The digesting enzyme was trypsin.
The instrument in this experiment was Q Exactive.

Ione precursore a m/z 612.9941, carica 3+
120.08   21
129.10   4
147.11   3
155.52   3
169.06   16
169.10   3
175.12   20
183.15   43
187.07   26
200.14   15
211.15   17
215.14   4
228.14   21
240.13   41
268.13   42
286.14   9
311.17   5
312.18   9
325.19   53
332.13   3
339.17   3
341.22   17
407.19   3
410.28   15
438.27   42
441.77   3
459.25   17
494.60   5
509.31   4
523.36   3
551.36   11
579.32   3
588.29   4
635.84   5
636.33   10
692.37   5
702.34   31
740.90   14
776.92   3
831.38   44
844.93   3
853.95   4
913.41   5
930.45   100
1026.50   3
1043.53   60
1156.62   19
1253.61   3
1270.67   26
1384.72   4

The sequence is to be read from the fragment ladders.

Neutral precursor mass: 1835.960 Da, from m/z 612.9941 at charge 3+.

The y ions, taken from the C-terminus, build up from water plus a proton (19.018):
y1 175.12: +156.10 = R
y2 312.18: +137.06 = H
y3 459.25: +147.07 = F
y4 588.29: +129.04 = E
y5 702.34: +114.05 = N
y6 831.38: +129.04 = E
y7 930.45: +99.07 = V
y8 1043.53: +113.08 = L/I
y9 1156.62: +113.09 = L/I
y10 1270.67: +114.05 = N
Remainder from the last y ion to MH+: 566.30 = a gap, left open

The b series is read from the N-terminus and starts from a proton (1.007):
b? 187.07: +186.06 = a gap that may be W, or A + D, or E + G (this step gives no order)
b? 286.14: +99.07 = V

b 286.14 plus y 1270.67 differs from the neutral mass plus two protons by 281.17 = a gap, left open

So far the sequence reads [186.06]V[281.17]NLLVENEFHR, with masses in place of the unread parts. Read L as L or I.

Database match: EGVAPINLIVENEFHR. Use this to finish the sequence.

186.06 Da is EG, whose residues add up to 186.064.
281.17 Da is API, whose residues add up to 281.174.
The peptide's calculated mass is 1835.953 Da.

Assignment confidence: 0.99
Peaks accounted for:
immonium F 120.08
b2-H2O 169.06
internal-AP 169.10
y1 175.12
internal-PI-CO 183.15
b2 187.07
internal-IN-CO 200.14
internal-PI 211.15
internal-IN 228.14
b3-H2O 268.13
b3 286.14
y2 312.18
internal-PIN 325.19
b4-H2O 339.17
internal-INL 341.22
y6-H2O^2 407.19
internal-PINL 438.27
y3 459.25
internal-PINLI 551.36
y4 588.29
y10^2 635.84
y11^2 692.37
y5 702.34
y12^2 740.90
y6 831.38
y7-NH3 913.41
y7 930.45
y8-NH3 1026.50
y8 1043.53
y9 1156.62
y10-NH3 1253.61
y10 1270.67